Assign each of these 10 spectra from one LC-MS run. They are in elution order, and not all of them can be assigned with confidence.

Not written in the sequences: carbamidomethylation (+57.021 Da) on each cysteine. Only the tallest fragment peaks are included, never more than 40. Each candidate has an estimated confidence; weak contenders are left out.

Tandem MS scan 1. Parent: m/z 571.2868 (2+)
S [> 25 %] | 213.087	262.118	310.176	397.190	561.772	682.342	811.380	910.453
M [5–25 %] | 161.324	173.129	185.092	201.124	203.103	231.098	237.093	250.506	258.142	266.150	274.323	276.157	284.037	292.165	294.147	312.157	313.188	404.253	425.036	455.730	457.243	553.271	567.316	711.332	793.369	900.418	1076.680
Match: no peptide assigned
Part of the spectrum fits: ETVEDYKEK/2 at m/z 570.77, with b2 = 231.098; y2 = 276.157; y3 = 404.253; y4 = 567.316; y5 = 682.342; y6 = 811.380; y7 = 910.453

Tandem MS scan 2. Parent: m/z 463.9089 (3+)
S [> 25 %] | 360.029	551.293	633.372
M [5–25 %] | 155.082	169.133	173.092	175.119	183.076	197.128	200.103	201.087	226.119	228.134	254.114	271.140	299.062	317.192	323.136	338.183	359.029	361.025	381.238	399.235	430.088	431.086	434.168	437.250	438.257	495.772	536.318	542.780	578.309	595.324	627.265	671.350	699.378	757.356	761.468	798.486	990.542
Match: none found

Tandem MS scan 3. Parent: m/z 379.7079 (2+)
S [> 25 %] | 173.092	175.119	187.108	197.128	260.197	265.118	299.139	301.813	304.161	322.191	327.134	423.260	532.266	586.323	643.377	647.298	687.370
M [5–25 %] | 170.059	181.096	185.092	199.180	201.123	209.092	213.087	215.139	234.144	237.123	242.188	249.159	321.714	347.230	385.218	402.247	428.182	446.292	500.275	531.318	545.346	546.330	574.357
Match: unidentified

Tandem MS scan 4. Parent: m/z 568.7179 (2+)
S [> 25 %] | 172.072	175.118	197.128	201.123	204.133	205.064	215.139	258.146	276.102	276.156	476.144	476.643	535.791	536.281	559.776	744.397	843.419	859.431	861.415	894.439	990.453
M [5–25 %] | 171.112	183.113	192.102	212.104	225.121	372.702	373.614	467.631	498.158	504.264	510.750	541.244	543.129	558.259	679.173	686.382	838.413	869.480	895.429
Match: not identified

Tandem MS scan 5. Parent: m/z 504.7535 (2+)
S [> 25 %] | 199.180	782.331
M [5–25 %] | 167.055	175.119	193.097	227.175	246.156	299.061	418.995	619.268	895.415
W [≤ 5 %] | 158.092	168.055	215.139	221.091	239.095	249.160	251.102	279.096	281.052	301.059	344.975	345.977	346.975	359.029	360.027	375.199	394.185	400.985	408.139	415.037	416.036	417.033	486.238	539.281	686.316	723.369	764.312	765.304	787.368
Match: LLEGEEYR (35%) or anything else (65%)
Annotated peaks: y6 = 782.331; a2 = 199.180; y7 = 895.415; b2 = 227.175; y1 = 175.119; y6-17 = 765.304; y6-18 = 764.312; y1-17 = 158.092

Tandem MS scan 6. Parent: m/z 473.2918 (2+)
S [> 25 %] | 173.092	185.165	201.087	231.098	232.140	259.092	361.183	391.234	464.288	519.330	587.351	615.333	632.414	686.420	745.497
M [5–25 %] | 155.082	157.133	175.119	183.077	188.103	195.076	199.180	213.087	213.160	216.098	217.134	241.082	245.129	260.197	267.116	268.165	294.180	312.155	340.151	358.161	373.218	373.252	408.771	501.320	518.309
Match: AEIKLPFK (25%) or anything else (75%)
Annotated peaks: y3 = 391.234; y5 = 632.414; precursor-18^2+ = 464.288; b2 = 201.087; a2 = 173.092; y6 = 745.497; y2 = 294.180; b2-18 = 183.077; y6^2+ = 373.252
Likely co-fragmented peptide: EEVLIEGR/2 at m/z 472.76, with y1 = 175.119; y2 = 232.140; b2 = 259.092; b3 = 358.161; y3 = 361.183; y5 = 587.351; y6 = 686.420

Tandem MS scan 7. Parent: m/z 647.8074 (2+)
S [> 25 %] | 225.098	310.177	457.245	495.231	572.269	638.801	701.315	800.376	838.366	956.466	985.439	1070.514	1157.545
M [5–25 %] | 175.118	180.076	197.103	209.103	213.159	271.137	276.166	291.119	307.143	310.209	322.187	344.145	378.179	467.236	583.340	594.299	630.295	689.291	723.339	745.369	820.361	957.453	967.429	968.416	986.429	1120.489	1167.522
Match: no peptide assigned

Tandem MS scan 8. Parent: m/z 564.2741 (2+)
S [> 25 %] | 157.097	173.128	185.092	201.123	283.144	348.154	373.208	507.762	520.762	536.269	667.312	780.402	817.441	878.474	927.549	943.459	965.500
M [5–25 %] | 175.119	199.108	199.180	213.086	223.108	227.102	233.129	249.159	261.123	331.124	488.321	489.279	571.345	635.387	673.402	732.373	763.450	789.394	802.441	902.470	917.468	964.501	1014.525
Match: SPYLMYPEK (99%)
Calculated monoisotopic mass: 1126.5369 Da
Precursor mass error: -2.9 ppm
Annotated peaks: y3 = 373.208; y7 = 943.459; a2 = 157.097; y6 = 780.402; b2 = 185.092; y5 = 667.312; y8^2+ = 520.762; y4 = 536.269; b3 = 348.154
Likely co-fragmented peptide: YSDQFIVTR/2 at m/z 564.79, with y1 = 175.119; y4 = 488.321; y5 = 635.387; y6 = 763.450; y7 = 878.474; y8 = 965.500

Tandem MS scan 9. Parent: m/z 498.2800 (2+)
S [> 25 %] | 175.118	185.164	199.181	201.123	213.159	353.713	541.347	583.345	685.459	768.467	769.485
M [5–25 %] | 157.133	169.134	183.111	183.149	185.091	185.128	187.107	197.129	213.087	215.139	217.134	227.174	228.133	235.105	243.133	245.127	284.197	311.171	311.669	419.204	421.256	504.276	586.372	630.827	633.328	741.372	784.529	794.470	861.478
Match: no reliable match

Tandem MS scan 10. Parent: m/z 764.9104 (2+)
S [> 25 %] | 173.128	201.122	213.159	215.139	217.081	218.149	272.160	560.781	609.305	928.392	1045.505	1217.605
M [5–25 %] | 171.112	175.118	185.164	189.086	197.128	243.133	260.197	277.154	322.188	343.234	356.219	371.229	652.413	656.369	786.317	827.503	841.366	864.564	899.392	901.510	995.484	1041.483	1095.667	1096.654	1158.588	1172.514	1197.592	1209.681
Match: no confident match

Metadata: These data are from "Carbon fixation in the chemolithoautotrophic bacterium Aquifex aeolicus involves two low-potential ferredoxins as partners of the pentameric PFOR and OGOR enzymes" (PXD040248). Biological source: Aquifex aeolicus. Sample details: strain: VF5; material: cells; medium: SME mineral medium with thiosulfate under H2/CO2; time: late exponential phase; extract: total protein extract (5% SDS), S-Trap digestion. The protein sample was treated with trypsin for digestion. Fragmentation by HCD; spectra measured on Q Exactive.